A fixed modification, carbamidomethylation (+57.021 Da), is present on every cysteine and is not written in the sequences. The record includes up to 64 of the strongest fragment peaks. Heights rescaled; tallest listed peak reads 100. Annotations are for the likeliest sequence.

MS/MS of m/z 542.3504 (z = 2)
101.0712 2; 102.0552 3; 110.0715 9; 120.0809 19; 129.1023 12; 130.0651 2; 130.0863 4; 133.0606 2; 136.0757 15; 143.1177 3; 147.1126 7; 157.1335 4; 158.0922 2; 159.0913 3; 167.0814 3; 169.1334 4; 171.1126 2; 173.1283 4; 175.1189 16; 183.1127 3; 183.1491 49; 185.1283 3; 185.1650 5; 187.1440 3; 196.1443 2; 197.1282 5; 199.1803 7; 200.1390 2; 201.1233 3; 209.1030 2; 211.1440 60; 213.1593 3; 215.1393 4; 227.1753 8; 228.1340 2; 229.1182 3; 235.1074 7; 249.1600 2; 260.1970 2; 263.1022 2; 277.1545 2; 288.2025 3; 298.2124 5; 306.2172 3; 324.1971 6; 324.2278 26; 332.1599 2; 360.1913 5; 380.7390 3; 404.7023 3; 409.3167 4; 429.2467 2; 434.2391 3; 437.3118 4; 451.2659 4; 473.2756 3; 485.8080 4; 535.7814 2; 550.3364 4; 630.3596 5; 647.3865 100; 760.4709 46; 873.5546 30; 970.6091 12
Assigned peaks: y1 at 175.12, y2 at 288.20, y3 at 451.27, y4 at 550.34, y5 at 647.39, y5 2+ at 324.20, y6 at 760.47, y6 2+ at 380.74, y7 at 873.55, y8 at 970.61, y8 2+ at 485.81, b2 at 211.14, b3 at 324.23, b4 at 437.31, y1-NH3 at 158.09, y3-NH3 at 434.24, y5-NH3 at 630.36, b3-H2O at 306.22, a2 at 183.15, a4 at 409.32, int PV-CO at 169.13, int PV at 197.13, int IL-CO at 199.18, int IL at 227.18, int YI-CO at 249.16, int YI at 277.15, int PVY at 360.19, int LPVY at 473.28, immonium Y at 136.08
Top hit: LPILPVYIR (prob. 0.99)
Theoretical neutral mass: 1082.6852 Da | Precursor error: +1.0 ppm | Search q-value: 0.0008 | Order not fixed by the main ion series: none

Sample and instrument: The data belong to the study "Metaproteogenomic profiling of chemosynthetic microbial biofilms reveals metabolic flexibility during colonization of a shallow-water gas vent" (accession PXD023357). Conditions of this sample: organism: microbial mat metagenome (Epsilon- and Gammaproteobacteria); material: filamentous microbial biofilm; setting: shallow-water marine gas vent, about 3 m depth; extract: total protein, Laemmli buffer and urea, in-gel trypsin digest; method: label-free nanoLC-MS/MS, C18, Q Exactive HF, data-dependent acquisition. enzyme=trypsin.